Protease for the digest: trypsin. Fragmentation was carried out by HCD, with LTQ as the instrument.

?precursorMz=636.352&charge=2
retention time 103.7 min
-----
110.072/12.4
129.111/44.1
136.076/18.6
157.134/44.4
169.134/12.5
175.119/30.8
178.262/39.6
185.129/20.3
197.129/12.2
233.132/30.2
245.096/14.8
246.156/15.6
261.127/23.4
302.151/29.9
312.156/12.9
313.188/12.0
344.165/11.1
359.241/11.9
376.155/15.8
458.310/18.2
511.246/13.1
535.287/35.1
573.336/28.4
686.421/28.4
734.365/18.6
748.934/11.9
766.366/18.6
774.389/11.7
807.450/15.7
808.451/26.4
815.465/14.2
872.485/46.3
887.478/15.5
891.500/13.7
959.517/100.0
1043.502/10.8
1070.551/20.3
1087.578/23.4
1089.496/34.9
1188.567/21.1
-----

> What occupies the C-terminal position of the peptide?
That is arginine (R).

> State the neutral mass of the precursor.
First m/z − 1.00728, then × 2: 1270.689 Da.

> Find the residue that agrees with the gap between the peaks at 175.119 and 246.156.
The difference is 71.037, which corresponds to alanine (A), residue mass 71.037.

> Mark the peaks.
175.119 -> y1 +R | 246.156 -> y2 +A | 359.241 -> y3 +L | 458.310 -> y4 +V | 573.336 -> y5 +D | 686.421 -> y6 +I | 815.465 -> y7 +E | 872.485 -> y8 +G | 959.517 -> y9 +S | 1087.578 -> y10 +Q | 185.129 -> b2 +AL | 313.188 -> b3 +Q | 1070.551 -> y10-NH3 | 535.287 -> y10-H2O^2+ | 157.134 -> a2

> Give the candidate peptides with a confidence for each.
ALQSGEIDVLAR (prob. 0.99)